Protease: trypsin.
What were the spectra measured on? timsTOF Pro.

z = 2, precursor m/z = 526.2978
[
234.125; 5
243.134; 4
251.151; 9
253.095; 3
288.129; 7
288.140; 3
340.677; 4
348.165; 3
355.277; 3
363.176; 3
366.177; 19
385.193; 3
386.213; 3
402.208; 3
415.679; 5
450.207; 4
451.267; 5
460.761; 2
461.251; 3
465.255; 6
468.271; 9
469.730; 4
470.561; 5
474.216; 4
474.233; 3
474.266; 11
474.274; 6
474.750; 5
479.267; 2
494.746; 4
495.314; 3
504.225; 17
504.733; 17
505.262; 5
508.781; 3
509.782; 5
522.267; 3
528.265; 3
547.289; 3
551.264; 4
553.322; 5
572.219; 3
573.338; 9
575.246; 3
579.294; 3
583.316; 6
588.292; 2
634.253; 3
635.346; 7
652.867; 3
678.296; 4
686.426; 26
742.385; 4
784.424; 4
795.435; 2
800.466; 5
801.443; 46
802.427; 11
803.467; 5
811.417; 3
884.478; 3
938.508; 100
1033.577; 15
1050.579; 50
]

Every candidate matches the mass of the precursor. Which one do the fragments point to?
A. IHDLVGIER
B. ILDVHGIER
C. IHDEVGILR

Answer: A

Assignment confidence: 99%
Explained peaks: 243.134 -> internal IE, 251.151 -> b2, 253.095 -> internal HD, 348.165 -> b3-H2O, 366.177 -> b3, 451.267 -> a4, 461.251 -> b4-H2O, 474.266 -> y4, 479.267 -> b4, 573.338 -> y5, 635.346 -> b6, 686.426 -> y6, 784.424 -> y7-NH3, 801.443 -> y7, 938.508 -> y8